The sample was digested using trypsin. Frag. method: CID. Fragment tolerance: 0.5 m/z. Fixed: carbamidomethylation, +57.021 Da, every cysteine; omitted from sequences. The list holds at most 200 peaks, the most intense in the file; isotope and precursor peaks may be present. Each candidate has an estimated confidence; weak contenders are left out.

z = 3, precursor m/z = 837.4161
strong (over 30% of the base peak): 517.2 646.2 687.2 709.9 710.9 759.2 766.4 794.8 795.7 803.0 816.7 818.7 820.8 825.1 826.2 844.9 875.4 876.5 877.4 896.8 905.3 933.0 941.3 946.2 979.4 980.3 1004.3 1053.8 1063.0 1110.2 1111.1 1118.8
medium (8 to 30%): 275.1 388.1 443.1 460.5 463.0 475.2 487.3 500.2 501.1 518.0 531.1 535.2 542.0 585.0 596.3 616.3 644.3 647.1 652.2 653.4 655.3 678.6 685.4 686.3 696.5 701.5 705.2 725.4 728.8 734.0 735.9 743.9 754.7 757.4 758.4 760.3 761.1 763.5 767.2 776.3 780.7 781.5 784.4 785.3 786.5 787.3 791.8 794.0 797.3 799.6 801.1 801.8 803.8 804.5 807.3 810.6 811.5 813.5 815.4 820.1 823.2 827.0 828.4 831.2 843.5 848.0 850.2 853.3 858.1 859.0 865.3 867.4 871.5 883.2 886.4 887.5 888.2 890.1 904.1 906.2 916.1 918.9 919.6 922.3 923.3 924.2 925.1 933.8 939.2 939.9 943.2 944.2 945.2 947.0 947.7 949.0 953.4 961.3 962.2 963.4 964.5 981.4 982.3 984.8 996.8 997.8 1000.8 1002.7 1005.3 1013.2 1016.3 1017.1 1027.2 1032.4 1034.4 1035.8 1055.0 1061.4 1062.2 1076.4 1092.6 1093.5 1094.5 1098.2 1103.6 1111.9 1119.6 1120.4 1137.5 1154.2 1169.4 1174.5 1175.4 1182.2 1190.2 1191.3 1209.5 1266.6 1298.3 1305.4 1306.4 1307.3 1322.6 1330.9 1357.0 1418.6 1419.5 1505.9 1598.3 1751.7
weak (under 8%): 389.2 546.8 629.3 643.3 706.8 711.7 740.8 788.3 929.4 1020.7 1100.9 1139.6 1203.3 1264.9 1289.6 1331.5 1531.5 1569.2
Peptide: no peptide assigned
Measured neutral mass: 2509.226 Da